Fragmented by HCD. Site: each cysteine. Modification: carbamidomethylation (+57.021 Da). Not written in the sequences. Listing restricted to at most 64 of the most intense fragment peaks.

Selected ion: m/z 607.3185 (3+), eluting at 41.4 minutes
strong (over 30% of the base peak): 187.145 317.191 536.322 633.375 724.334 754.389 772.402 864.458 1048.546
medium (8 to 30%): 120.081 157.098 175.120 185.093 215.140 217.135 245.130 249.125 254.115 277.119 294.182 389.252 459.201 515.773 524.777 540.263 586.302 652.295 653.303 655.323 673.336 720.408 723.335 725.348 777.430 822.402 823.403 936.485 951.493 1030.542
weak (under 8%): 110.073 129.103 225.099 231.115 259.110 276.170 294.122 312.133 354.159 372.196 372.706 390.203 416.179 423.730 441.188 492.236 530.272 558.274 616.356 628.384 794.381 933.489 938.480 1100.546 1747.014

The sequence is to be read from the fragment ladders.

Neutral precursor mass: 1818.934 Da, from m/z 607.3185 at charge 3+.

Take water plus a proton (19.018) as the start and read the y series from the C-terminus:
y1 175.120: +156.102 = R
y2 276.170: +101.050 = T
y3 389.252: +113.082 = L/I
y4 536.322: +147.070 = F
y5 633.375: +97.053 = P
y6 720.408: +87.033 = S
y7 777.430: +57.022 = G
y8 864.458: +87.028 = S
y9 951.493: +87.035 = S
y10 1048.546: +97.053 = P
Interval from the last y ion to the full peptide (MH+): 771.39 = a gap, not read here

b ions, from the N-terminus, starting at a proton (1.007):
b2 215.140: +214.133 = a gap (could be L/I + T, in either order)
b? 586.302: +371.162 = a gap, not read here
b? 673.336: +87.034 = S
b? 772.402: +99.066 = V
b? 1100.546: +328.144 = a gap, not read here

Reading, N- to C-terminus: (214.133 Da)(371.162 Da)SVPSSGSPFLTR (unresolved stretches are given as masses). L stands for leucine or isoleucine, which have the same mass.

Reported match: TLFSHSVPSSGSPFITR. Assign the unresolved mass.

TL weighs 214.132, for the gap of 214.133.
FSH weighs 371.159, for the gap of 371.162.
Total: 1818.926 Da calculated, 1818.934 Da from the precursor.

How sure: 0.99
Matched peaks: 110.073 [imm H]; 120.081 [imm F]; 157.098 [internal PS-CO]; 175.120 [y1]; 185.093 [internal PS]; 187.145 [a2]; 215.140 [b2]; 217.135 [internal PF-CO]; 225.099 [internal SH]; 245.130 [internal PF]; 276.170 [y2]; 294.122 [internal SHS-H2O]; 312.133 [internal SHS]; 317.191 [y5^2+]; 389.252 [y3]; 416.179 [internal PSSGS]; 423.730 [y8-H2O^2+]; 459.201 [internal FSHS]; 515.773 [y10-H2O^2+]; 524.777 [y10^2+]; 536.322 [y4]; 586.302 [b5]; 633.375 [y5]; 655.323 [b6-H2O]; 673.336 [b6]; 720.408 [y6]; 754.389 [b7-H2O]; 772.402 [b7]; 777.430 [y7]; 864.458 [y8]; 933.489 [y9-H2O]; 938.480 [b9-H2O]; 951.493 [y9]; 1030.542 [y10-H2O]; 1048.546 [y10]; 1100.546 [b11]